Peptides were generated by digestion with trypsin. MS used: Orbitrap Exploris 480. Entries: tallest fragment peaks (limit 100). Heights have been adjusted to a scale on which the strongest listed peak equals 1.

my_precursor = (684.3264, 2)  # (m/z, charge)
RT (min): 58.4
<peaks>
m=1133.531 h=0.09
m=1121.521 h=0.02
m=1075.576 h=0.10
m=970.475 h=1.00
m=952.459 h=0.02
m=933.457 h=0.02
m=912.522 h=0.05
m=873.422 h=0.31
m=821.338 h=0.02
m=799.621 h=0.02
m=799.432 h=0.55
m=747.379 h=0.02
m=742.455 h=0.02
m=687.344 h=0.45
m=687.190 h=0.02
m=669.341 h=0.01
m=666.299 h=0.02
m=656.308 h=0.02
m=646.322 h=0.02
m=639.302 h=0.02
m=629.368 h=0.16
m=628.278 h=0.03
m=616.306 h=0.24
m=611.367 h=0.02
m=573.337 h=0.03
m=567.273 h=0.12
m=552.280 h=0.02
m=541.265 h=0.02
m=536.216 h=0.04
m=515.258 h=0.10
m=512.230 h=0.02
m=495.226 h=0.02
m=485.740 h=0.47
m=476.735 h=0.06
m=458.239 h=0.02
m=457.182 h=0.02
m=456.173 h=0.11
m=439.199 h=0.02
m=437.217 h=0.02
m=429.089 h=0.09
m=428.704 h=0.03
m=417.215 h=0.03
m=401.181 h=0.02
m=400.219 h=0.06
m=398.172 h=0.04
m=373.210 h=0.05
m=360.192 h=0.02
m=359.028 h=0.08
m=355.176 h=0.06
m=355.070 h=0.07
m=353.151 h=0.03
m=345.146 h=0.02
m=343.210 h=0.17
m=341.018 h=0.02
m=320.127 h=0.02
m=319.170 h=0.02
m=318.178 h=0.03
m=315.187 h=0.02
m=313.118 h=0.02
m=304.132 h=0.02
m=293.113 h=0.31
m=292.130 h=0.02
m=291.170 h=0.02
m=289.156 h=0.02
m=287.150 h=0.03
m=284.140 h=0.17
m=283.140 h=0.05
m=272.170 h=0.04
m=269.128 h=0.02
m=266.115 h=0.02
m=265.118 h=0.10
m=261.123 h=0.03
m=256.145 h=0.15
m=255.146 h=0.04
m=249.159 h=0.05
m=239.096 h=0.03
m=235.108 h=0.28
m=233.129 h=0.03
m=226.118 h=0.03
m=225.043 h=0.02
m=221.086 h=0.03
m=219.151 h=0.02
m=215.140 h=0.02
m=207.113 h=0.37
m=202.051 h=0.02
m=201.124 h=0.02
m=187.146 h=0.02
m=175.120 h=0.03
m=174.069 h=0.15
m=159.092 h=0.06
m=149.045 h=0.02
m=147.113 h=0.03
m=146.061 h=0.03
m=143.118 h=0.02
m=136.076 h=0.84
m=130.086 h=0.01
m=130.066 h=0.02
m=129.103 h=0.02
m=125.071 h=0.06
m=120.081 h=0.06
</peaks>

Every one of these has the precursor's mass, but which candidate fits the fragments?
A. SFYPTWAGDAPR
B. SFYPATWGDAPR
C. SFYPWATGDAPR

It's C: SFYPWATGDAPR.

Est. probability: 0.90
Assigned peaks: y1 = 175.120, y2 = 272.170, y3 = 343.210, y4 = 458.239, y5 = 515.258, y6 = 616.306, y7 = 687.344, y8 = 873.422, y8^2 = 437.217, y9 = 970.475, y9^2 = 485.740, y10 = 1133.531, y10^2 = 567.273, b2 = 235.108, b3 = 398.172, b4 = 495.226, y2-17 = 255.146, y8-17^2 = 428.704, y9-18 = 952.459, y9-18^2 = 476.735, a2 = 207.113, YP-28 internal = 233.129, PW-28 internal = 256.145, YP internal = 261.123, PW internal = 284.140, PWA internal = 355.176, PWATGD internal = 628.278, Imm-F = 120.081, Imm-Y = 136.076, Imm-W = 159.092
Apparently also in the isolation window: YEYIPEADVIR, charge 2, m/z 684.35; its peaks: b2 = 293.113, y5 = 573.337, y7 = 799.432, y8 = 912.522, y9 = 1075.576